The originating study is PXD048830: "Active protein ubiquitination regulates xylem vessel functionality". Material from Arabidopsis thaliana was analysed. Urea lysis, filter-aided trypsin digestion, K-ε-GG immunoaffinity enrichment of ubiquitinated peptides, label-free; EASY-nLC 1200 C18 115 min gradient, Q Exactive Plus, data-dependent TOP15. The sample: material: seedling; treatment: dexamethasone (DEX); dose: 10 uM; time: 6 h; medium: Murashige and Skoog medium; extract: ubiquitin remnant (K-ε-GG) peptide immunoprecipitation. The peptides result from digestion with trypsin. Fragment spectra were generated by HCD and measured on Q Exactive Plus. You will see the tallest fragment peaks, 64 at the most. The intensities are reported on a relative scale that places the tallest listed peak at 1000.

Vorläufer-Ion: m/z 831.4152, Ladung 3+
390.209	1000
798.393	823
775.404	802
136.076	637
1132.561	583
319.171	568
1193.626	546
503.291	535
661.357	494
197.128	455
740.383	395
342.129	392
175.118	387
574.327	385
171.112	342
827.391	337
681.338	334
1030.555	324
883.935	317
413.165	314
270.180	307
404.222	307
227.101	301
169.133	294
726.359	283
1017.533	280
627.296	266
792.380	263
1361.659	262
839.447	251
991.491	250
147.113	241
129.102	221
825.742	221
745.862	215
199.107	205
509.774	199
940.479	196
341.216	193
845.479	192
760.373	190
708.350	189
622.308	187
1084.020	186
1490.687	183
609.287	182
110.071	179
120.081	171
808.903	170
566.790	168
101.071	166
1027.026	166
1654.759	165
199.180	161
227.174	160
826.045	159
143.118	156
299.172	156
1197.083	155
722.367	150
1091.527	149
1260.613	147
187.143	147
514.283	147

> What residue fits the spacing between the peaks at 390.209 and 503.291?
The residue matching the gap of 113.082 is leucine or isoleucine (L/I), residue mass 113.084.

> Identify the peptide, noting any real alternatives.
VPEDATLLYETQDK(gg)NSAIAGSR
Certainty: 99%
Runners-up: none in contention

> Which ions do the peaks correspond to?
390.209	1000 [y(4)]
798.393	823 [y(21) 3+]
775.404	802 [y(8)]
136.076	637 [Y immonium]
1132.561	583 [y(10)]
319.171	568 [y(3)]
1193.626	546 [?]
503.291	535 [y(5)]
661.357	494 [y(7)]
197.128	455 [b(2)]
740.383	395 [?]
342.129	392 [PED internal]
175.118	387 [y(1)]
574.327	385 [y(6)]
171.112	342 [?]
827.391	337 [y(14) 2+]
681.338	334 [y(12) 2+]
1030.555	324 [?]
883.935	317 [y(15) 2+]
413.165	314 [PEDA internal]
270.180	307 [?]
404.222	307 [?]
227.101	301 [PE internal]
169.133	294 [a(2)]
726.359	283 [b(7)]
1017.533	280 [y(9)]
627.296	266 [PEDATL internal]
792.380	263 [?]
1361.659	262 [y(12)]
839.447	251 [b(8)]
991.491	250 [?]
147.113	241 [?]
129.102	221 [?]
825.742	221 [p-NH3 3+]
745.862	215 [y(13) 2+]
199.107	205 [PE-CO internal]
509.774	199 [?]
940.479	196 [y(16) 2+]
341.216	193 [?]
845.479	192 [?]
760.373	190 [?]
708.350	189 [b(7)-H2O]
622.308	187 [y(11)-NH3 2+]
1084.020	186 [y(19) 2+]
1490.687	183 [?]
609.287	182 [?]
110.071	179 [?]
120.081	171 [?]
808.903	170 [?]
566.790	168 [y(10) 2+]
101.071	166 [Q immonium]
1027.026	166 [?]
1654.759	165 [?]
199.180	161 [LL-CO internal]
227.174	160 [LL internal]
826.045	159 [?]
143.118	156 [?]
299.172	156 [?]
1197.083	155 [y(21) 2+]
722.367	150 [?]
1091.527	149 [?]
1260.613	147 [y(11)]
187.143	147 [?]
514.283	147 [?]